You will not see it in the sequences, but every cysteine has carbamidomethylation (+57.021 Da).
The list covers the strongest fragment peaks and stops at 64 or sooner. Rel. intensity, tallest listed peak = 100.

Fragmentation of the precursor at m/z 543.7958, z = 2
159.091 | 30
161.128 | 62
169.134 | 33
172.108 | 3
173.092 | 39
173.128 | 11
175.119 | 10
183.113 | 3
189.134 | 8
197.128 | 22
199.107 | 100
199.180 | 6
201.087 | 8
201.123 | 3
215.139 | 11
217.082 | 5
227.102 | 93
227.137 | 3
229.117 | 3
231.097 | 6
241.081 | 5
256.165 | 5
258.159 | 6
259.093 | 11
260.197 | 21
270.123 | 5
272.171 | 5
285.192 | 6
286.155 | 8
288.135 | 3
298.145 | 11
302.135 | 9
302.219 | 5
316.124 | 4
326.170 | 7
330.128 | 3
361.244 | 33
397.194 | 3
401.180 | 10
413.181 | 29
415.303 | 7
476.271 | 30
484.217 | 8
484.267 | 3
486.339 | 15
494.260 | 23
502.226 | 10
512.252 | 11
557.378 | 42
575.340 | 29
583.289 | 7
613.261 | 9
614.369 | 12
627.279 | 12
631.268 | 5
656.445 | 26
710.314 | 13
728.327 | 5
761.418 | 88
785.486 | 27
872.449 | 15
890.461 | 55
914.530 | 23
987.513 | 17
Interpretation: no confident match

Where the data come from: Taxon: Mus musculus. Peptides were produced with trypsin as the protease. Spectra were recorded on Q Exactive using HCD fragmentation.